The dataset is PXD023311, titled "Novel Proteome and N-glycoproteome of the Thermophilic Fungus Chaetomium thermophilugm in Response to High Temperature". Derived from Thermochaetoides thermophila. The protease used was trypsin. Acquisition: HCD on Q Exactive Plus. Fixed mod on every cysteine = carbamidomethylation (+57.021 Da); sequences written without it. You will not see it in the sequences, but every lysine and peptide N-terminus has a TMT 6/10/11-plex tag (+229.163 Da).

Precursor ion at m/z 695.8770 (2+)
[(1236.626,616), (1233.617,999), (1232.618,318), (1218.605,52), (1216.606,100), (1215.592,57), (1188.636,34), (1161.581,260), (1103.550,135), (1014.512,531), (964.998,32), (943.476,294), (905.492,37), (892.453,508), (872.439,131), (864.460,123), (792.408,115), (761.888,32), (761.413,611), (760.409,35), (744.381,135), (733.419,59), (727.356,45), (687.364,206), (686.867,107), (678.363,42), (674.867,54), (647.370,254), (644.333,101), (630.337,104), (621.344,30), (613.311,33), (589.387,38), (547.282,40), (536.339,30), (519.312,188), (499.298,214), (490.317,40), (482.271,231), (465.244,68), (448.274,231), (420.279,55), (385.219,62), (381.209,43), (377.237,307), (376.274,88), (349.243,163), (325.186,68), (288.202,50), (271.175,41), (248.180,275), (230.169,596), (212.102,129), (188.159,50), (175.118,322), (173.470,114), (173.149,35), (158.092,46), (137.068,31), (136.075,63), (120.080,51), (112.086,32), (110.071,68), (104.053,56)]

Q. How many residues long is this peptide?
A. It has 10 residues.

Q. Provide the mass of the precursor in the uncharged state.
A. 1389.739 Da, obtained as 2 × (m/z − 1.00728).

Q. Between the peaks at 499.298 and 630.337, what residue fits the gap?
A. The gap equals 131.039 and corresponds to methionine (M), which has a residue mass of 131.040.

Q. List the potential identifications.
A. FAAQNMPNLR, 99%

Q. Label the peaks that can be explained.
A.
175.12 → y1+
288.20 → y2+
499.30 → y4+
630.34 → y5+
744.38 → y6+
872.44 → y7+
943.48 → y8+
1014.51 → y9+
377.24 → b1+
448.27 → b2+
519.31 → b3+
647.37 → b4+
761.41 → b5+
892.45 → b6+
1103.55 → b8+
158.09 → y1-NH3+
271.18 → y2-NH3+
385.22 → y3-NH3+
482.27 → y4-NH3+
613.31 → y5-NH3+
727.36 → y6-NH3+
349.24 → a1+
420.28 → a2+
733.42 → a5+
864.46 → a6+
686.87 → prec-H2O++
687.36 → prec-NH3++
212.10 → int(PN)
325.19 → int(PNL)
104.05 → Imm-M
112.09 → Imm-R-NH3
120.08 → Imm-F
230.17 → intact tag

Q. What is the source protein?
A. D-isomer specific 2-hydroxyacid dehydrogenase NAD-binding domain-containing protein (CTHT_0064520, G0SEP8, Chaetomium thermophilum), residues 56 to 65.

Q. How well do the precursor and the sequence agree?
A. Against the calculated m/z of 695.8768, the error is +0.3 ppm.